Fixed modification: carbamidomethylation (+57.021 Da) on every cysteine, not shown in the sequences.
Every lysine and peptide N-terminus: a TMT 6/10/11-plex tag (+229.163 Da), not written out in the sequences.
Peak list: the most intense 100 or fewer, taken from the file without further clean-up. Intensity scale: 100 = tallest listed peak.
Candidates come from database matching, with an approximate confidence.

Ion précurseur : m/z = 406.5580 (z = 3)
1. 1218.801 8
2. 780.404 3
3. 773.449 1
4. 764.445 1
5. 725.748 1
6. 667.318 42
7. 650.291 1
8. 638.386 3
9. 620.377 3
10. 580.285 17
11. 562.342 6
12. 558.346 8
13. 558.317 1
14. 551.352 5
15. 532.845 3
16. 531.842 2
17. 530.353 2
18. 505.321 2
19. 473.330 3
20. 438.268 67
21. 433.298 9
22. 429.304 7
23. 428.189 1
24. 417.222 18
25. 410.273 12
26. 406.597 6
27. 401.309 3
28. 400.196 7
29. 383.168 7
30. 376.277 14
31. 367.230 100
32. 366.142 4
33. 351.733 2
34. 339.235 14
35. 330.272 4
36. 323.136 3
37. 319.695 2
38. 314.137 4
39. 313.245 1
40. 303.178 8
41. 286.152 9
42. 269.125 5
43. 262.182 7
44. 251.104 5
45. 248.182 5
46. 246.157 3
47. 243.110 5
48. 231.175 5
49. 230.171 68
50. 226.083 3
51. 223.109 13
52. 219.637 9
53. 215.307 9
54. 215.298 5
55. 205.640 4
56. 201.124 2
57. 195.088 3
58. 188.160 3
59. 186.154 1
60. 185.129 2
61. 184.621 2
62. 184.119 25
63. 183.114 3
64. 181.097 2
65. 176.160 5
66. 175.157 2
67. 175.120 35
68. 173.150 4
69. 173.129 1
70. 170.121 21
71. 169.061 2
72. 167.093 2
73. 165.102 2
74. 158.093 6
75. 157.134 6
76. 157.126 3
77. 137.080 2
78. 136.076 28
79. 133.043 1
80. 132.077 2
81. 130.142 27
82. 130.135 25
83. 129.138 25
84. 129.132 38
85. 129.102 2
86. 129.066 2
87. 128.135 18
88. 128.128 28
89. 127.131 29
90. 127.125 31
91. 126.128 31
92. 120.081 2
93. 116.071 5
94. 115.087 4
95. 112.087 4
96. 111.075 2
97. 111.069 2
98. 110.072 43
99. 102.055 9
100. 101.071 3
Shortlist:
1) HALSYNQR: very strong, 99%
Modified residues: only the fixed ones; Theoretical neutral mass: 1216.6516 Da; Mass error: +0.5 ppm; Share of listed intensity explained: 79%; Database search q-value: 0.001; From protein: Structural maintenance of chromosomes protein 6 (SMC6, Q96SB8); Order taken from the database: none
Peaks accounted for: 175.120 y1; 303.178 y2; 417.222 y3; 580.285 y4; 667.318 y5; 223.109 y5^3+; 780.404 y6; 367.230 b1; 184.119 b1^2+; 438.268 b2; 219.637 b2^2+; 551.352 b3; 638.386 b4; 319.695 b4^2+; 158.093 y1-NH3; 286.152 y2-NH3; 400.196 y3-NH3; 650.291 y5-NH3; 620.377 b4-H2O; 339.235 a1; 410.273 a2; 157.134 int(AL-CO); 173.129 int(LS-CO); 183.114 int(LS-H2O); 185.129 int(AL); 201.124 int(LS); 243.110 int(NQ); 251.104 int(SY); 101.071 Q immonium; 110.072 H immonium; 112.087 R-NH3 immonium; 136.076 Y immonium; 230.171 intact tag; 126.128 reporter ion; 127.125 reporter ion; 127.131 reporter ion; 128.128 reporter ion; 128.135 reporter ion; 129.132 reporter ion; 129.138 reporter ion; 130.135 reporter ion; 130.142 reporter ion; 111.075 H immonium isotope; 137.080 Y immonium isotope; 184.621 b1^2+ isotope; 231.175 intact tag isotope

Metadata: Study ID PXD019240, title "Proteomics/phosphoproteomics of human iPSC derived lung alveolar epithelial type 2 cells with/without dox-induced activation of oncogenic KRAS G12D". The sample material stems from Homo sapiens. Sample conditions: strain: iPSC line with NKX2-1 GFP and SFTPC tdTomato reporters; material: iPSC-derived alveolar epithelial type 2 cells; genotype: doxycycline-inducible KRAS G12D in AAVS1; extract: whole proteome; tmt mix: doxycycline vs vehicle. Digestion of the proteins employed trypsin. The measurements were made on Q Exactive HF-X. Processing: isotope clusters collapsed and converted to charge 1; other peaks left as measured.